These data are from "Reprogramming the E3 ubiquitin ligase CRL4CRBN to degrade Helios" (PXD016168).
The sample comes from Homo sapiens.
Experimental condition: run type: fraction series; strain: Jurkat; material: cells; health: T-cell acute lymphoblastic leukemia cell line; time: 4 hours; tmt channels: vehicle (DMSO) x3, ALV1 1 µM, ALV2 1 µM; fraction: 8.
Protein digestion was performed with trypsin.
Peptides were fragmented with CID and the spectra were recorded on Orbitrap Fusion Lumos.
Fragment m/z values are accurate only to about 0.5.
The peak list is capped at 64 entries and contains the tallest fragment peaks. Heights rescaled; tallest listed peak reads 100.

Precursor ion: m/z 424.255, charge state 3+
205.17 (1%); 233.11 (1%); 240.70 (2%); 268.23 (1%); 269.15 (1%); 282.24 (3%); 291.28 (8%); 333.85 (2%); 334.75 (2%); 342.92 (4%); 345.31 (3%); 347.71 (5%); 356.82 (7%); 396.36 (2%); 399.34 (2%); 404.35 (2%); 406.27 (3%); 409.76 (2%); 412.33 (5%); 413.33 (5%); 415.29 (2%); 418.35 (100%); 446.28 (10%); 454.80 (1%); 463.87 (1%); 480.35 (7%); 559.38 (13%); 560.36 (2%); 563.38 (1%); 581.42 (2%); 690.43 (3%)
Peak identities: 418.35 = parent-H2O 3+, 559.38 = y5, 446.28 = y4, 291.28 = b3 2+, 480.35 = b2, 356.82 = b4 2+, 347.71 = b4-H2O 2+, 690.43 = y6, 345.31 = y3, 396.36 = y7 2+, 404.35 = b5-H2O 2+, 560.36 = y5 iso1
Peptide call: (tmt)-LHTMLTGLR 99%
Elemental formula: C53[13C]4H100N15[15N]O14S
Calculated mass: 1269.7430 Da
Intensity explained: 80%
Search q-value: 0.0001
Source protein: Retinoblastoma-like protein 2 (RBL2, Q08999)
Position in protein: 429-437
Protein's organism: Homo sapiens
Precursor neutral mass: 1269.743 Da
Stretches of unproven order: L1-H2, G7-R9